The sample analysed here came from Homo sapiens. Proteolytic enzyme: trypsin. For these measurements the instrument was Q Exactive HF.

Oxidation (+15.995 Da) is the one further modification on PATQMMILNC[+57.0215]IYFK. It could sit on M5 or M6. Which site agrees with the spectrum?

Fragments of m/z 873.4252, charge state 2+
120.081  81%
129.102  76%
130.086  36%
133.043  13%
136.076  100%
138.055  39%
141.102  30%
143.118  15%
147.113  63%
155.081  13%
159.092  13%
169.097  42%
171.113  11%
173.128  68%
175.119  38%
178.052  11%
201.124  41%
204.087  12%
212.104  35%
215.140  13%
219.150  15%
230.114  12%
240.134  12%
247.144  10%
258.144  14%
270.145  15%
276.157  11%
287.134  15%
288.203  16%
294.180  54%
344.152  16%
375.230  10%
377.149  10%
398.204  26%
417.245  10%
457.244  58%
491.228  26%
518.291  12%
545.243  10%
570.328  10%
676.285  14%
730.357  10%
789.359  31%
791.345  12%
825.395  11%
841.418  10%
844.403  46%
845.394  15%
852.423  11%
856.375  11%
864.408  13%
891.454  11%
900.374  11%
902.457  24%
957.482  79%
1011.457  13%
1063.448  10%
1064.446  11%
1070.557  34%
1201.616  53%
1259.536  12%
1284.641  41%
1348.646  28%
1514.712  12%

M5 accounts for b5 at 545.243 and y9 at 1201.616, which M6 cannot do. The modification sits at M5, so the peptide is PATQM[+15.9949]MILNC[+57.0215]IYFK.

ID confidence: confident
Annotated peaks:
147.113  y1
294.180  y2
457.244  y3
570.328  y4
730.357  y5
844.403  y6
957.482  y7
1070.557  y8
1201.616  y9
1348.646  y10
169.097  b2
270.145  b3
398.204  b4
545.243  b5
676.285  b6
789.359  b7
902.457  b8
129.102  y1-H2O
130.086  y1-NH3
1284.641  y10-CH4SO
141.102  a2
864.408  precursor-H2O^2
212.104  int. TQ-H2O
230.114  int. TQ
377.149  int. TQM[+15.9949]
120.081  immonium F
133.043  immonium C(cam)
136.076  immonium Y